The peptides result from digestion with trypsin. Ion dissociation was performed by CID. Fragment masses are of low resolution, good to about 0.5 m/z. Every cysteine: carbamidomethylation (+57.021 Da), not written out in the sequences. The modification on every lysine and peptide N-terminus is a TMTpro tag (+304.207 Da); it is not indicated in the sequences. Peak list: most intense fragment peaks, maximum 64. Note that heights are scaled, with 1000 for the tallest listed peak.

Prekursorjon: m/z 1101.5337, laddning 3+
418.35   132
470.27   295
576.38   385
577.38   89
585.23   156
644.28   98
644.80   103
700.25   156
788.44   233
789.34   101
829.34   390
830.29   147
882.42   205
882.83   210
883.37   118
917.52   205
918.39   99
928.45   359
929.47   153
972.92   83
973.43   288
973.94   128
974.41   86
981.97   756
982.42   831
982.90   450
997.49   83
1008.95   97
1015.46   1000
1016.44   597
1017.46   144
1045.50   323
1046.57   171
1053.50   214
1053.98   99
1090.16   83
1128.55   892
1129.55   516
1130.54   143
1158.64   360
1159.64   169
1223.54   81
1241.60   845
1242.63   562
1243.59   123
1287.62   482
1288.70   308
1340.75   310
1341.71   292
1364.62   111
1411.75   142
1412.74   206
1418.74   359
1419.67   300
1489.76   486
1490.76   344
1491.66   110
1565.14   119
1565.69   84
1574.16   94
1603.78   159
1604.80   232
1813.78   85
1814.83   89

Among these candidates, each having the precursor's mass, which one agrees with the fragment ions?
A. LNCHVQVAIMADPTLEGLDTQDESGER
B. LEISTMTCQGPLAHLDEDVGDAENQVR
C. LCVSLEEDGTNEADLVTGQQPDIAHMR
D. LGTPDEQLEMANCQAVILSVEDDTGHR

Best fit: D
Totals of matched b and y ions: 6 for A, 3 for B, 3 for C and 24 for D.

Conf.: 99%
Annotated peaks:
470.27  y4
585.23  y5
700.25  y6
829.34  y7
928.45  y8
1015.46  y9
1128.55  y10
1241.60  y11
1340.75  y12
1411.75  y13
1813.78  y16
1008.95  y18++
1364.62  y24++
418.35  b1
576.38  b3
788.44  b5
917.52  b6
1045.50  b7
1158.64  b8
1287.62  b9
1418.74  b10
1489.76  b11
1603.78  b12
882.83  b13++
982.42  b15++
1565.14  b26++
997.49  y9-H2O
1223.54  y11-H2O
577.38  b3 isotope
789.34  b5 isotope
830.29  y7 isotope
918.39  b6 isotope
929.47  y8 isotope
1016.44  y9 isotope
1046.57  b7 isotope
1159.64  b8 isotope
1242.63  y11 isotope
1288.70  b9 isotope
1341.71  y12 isotope
1419.67  b10 isotope
1490.76  b11 isotope
1814.83  y16 isotope